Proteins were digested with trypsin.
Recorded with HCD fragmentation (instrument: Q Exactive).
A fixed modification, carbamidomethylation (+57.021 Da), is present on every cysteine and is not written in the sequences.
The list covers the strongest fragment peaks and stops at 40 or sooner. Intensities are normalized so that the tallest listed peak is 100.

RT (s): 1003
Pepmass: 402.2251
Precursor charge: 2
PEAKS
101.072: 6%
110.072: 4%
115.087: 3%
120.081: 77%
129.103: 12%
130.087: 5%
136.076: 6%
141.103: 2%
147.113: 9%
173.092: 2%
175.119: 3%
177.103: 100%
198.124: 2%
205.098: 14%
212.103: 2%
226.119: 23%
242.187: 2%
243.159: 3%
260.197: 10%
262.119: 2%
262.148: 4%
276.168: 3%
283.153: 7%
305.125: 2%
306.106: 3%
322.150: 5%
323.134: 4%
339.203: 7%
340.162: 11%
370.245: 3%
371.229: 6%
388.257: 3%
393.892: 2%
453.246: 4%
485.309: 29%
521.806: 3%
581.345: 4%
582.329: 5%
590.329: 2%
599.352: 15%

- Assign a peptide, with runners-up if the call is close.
  1. GFNPQIK [99%]

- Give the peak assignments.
  - 101.072: immonium Q
- 120.081: immonium F
- 129.103: y1-H2O+
- 130.087: y1-NH3+
- 147.113: y1+
- 177.103: a2+
- 198.124: int PQ-CO
- 205.098: b2+
- 212.103: int NP
- 226.119: int PQ
- 242.187: y2-H2O+
- 243.159: y4++
- 260.197: y2+
- 262.119: int FN
- 339.203: int PQI
- 340.162: int NPQ
- 370.245: y3-H2O+
- 371.229: y3-NH3+
- 388.257: y3+
- 453.246: int NPQI
- 485.309: y4+
- 582.329: y5-NH3+
- 599.352: y5+

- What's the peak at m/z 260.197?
  The peak at m/z 260.197 is assigned to y2+, which represents the last 2 residues (IK), charge 1+.